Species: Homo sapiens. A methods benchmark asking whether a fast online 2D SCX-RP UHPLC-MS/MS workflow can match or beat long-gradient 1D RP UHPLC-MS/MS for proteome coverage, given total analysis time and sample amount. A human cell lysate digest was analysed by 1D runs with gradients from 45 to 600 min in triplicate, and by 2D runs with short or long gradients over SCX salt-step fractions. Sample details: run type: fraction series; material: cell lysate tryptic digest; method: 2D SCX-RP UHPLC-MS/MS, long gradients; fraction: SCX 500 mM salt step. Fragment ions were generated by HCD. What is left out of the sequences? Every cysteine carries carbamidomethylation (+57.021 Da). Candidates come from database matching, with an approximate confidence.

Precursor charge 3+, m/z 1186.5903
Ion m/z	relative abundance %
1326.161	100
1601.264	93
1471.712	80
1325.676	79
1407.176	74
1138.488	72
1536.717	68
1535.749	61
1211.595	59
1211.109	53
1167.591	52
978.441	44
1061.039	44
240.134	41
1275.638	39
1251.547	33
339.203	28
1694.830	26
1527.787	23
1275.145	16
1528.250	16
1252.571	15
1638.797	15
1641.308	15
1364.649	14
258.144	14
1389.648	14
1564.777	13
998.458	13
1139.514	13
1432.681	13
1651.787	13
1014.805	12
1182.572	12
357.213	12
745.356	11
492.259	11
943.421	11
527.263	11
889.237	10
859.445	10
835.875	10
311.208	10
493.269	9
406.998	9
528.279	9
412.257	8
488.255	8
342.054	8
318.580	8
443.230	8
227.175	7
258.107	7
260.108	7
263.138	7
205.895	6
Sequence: VASVMQEYTQSGGVRPFGVSLLICGWNEGRPY 99%
Modified residues: only the fixed ones; Molecular formula: C158H241N43O47S2; Share of listed intensity explained: 62%; Cleavages seen: 16 of 31; From protein: Proteasome subunit alpha type-2 (PSMA2, P25787); Species: Homo sapiens
Marked peaks:
y4: 492.259
y8: 978.441
y9: 1138.488
y10: 1251.547
y11: 1364.649
y13: 1564.777
y18++: 1061.039
y21++: 1167.591
y22++: 1211.109
y23++: 1275.145
y24++: 1325.676
y25++: 1407.176
y26++: 1471.712
y27++: 1535.749
y28++: 1601.264
b3: 258.144
b4: 357.213
b5: 488.255
b7: 745.356
b3-H2O: 240.134
b4-H2O: 339.203
internal LL: 227.175
internal QE: 258.107
internal MQ: 260.108
y23++ isotope: 1275.638